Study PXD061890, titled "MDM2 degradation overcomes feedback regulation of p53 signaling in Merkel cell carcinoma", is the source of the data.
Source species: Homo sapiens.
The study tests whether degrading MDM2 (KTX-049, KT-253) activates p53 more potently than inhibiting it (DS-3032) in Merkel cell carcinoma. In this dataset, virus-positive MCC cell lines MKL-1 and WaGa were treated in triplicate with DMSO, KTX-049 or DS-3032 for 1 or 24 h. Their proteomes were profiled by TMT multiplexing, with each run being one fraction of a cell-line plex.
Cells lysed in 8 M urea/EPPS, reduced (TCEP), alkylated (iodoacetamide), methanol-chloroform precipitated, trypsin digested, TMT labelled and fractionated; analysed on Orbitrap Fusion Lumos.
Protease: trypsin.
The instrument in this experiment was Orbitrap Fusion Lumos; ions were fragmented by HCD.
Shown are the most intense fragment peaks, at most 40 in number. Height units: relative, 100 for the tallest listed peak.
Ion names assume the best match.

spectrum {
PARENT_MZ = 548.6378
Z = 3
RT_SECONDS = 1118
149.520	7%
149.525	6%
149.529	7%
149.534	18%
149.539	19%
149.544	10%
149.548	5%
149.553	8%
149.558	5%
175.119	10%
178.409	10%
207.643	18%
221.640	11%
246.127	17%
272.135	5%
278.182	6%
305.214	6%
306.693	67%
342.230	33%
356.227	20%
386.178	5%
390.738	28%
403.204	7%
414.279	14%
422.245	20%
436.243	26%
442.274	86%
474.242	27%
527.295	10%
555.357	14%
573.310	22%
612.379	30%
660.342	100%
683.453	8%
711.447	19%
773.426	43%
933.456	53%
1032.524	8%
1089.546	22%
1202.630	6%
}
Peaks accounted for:
175.119  y1 +R
403.204  y3 +NN
474.242  y4 +A
573.310  y5 +V
660.342  y6 +S
773.426  y7 +I
933.456  y8 +C(+57.02)
1032.524  y9 +V
1089.546  y10 +G
1202.630  y11 +I
442.274  b1 +(+304.21)-H
221.640  b1^2+
555.357  b2 +I
278.182  b2^2+
612.379  b3 +G
306.693  b3^2+
711.447  b4 +V
356.227  b4^2+
436.243  b5^2+ +C(+57.02)
272.135  y2-17
386.178  y3-17
527.295  b7-18^2+
414.279  a1
683.453  a4
305.214  intact tag
Candidates:
  (+304.21)-HIGVC(+57.02)ISVANNR | about even
  (+304.21)-HLGVC(+57.02)ISVANNR | about even
Mass alone cannot separate the I and L versions.